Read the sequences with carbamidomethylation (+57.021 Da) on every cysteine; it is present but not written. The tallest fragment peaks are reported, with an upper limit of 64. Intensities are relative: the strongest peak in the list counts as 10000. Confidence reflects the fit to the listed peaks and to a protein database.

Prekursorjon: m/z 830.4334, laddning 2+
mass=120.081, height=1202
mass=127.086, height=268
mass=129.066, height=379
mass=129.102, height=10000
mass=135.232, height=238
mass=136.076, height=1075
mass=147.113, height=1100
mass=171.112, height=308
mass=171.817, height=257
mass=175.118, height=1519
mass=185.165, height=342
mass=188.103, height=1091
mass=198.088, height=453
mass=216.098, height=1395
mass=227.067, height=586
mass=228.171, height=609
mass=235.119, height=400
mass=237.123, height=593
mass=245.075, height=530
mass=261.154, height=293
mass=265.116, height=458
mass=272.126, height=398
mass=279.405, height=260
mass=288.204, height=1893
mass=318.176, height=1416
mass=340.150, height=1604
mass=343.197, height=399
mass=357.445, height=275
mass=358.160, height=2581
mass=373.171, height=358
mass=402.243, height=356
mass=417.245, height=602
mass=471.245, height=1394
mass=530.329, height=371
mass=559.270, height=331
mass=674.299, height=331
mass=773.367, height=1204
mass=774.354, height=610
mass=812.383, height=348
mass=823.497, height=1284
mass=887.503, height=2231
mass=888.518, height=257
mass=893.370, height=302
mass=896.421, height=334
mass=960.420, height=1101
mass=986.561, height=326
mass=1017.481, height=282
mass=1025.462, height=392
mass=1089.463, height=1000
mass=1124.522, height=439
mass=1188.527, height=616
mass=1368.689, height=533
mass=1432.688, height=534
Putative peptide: VKDTDDVPM(+15.99)ILVGNK
Probability correct: 99%
Elemental formula: C71H122N18O25S
Calculated mass: 1658.8549 Da
Error: -1.6 ppm
Matched intensity: 44%
Backbone bonds with an ion: 10 of 14
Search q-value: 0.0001
Organism: Taeniopygia guttata
Precursor neutral mass: 1658.852 Da
Residues the ladder does not order: V1-K2, T4-D5, P8-I10
Assigned peaks:
  147.113 y1
  261.154 y2
  318.176 y3
  417.245 y4
  530.329 y5
  887.503 y8
  986.561 y9
  1432.688 y13
  228.171 b2
  343.197 b3
  559.270 b5
  674.299 b6
  773.367 b7
  129.102 y1-H2O
  823.497 y8-CH4SO

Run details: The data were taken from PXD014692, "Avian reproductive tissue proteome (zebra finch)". The biological material was derived from Taeniopygia guttata. Recorded for this sample: run type: fraction series; extract: RIPA buffer protein extract, SDS-PAGE in-gel tryptic digest. Cleaved with trypsin. MS instrument: Q Exactive | fragmentation: HCD.